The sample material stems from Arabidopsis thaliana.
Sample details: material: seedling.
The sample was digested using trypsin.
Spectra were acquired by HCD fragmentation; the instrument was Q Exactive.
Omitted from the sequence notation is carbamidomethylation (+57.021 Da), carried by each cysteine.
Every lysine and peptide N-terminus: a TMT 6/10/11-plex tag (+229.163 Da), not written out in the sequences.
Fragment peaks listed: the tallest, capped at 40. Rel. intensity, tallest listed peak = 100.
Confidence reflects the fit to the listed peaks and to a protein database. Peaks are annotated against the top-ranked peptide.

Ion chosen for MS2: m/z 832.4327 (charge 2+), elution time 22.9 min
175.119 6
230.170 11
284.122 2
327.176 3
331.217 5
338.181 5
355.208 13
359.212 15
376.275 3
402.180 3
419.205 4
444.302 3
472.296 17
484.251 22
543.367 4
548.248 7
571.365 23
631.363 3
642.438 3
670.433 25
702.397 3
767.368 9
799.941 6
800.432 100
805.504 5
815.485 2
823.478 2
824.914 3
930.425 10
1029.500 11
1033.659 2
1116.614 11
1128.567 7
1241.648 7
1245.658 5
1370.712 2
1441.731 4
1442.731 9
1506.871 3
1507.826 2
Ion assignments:
y(1) +R: 175.119
y(3) +PM[Oxidation]: 419.205
y(4) +E: 548.248
b(1) +E: 359.212
b(2) +L: 472.296
b(3) +V: 571.365
b(4) +V: 670.433
b(8): 1116.614
b(9) +E: 1245.658
y(3)-CH4SO: 355.208
y(3)-NH3: 402.180
y(4)-CH4SO: 484.251
y(7)-CH4SO: 767.368
y(8)-CH4SO: 930.425
y(9)-CH4SO: 1029.500
y(10)-CH4SO: 1128.567
y(11)-CH4SO: 1241.648
b(5)-H2O: 815.485
a(1): 331.217
a(2): 444.302
a(3): 543.367
a(4): 642.438
parent-CH4SO^2: 800.432
int(PAD): 284.122
cleaved tag: 230.170
Possible identities: {"ELVVYPADEPM[Oxidation]R": 0.99}
Calculated mass: 1662.8490 Da; Precursor mass error: +1.1 ppm; Explained intensity: 85%; Bond coverage: 7 of 11; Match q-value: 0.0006; Residues the ladder does not order: Y5-D8, P10-M11